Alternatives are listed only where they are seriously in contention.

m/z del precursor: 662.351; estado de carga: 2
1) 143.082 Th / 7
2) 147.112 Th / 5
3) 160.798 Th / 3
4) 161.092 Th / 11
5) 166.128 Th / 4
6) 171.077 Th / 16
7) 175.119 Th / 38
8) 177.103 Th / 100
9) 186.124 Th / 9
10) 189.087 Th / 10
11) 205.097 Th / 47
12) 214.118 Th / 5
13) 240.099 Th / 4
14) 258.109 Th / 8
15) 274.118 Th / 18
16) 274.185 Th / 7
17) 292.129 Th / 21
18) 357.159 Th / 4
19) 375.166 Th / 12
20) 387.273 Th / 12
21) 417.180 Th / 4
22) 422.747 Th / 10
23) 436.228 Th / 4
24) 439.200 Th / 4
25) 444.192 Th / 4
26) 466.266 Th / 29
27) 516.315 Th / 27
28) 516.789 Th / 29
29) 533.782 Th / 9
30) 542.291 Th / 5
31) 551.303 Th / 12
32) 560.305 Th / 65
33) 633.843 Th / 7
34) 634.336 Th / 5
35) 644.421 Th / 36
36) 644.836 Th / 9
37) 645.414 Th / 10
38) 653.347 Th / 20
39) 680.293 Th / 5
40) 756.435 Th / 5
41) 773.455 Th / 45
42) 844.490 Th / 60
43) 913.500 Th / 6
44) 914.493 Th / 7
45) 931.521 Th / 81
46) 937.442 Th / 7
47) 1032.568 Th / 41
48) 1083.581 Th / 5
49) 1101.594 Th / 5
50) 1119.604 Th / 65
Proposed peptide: GFSTSAEKEIVR
P(correct): 99%
Elemental formula: C57H94N16O20
Matched intensity: 84%
Observed mass: 1322.687 Da
Specificity: one end was not made by the enzyme
Interpreted peaks:
161.092,int(ST-CO)
171.077,int(ST-H2O)
175.119,y1
177.103,a2
189.087,int(ST)
205.097,b2
274.118,b3-H2O
274.185,y2
292.129,b3
375.166,b4-H2O
387.273,y3
422.747,y7++
466.266,y8++
516.315,y4
516.789,y9++
551.303,y10-H2O++
560.305,y10++
633.843,y11++
653.347,p-H2O++
680.293,b7
756.435,y6-NH3
773.455,y6
844.490,y7
914.493,y8-NH3
931.521,y8
1032.568,y9
1101.594,y10-H2O
1119.604,y10

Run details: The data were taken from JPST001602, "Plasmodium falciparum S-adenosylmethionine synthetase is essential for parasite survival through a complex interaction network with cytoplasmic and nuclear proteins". Conditions of this sample: organism: Plasmodium falciparum; strain: NF54; extract: streptavidin pull-down of biotinylated proteins; method: nanoLC-MS/MS Orbitrap Exploris 480 DDA positive mode. The digesting enzyme was trypsin. Ion dissociation was performed by HCD.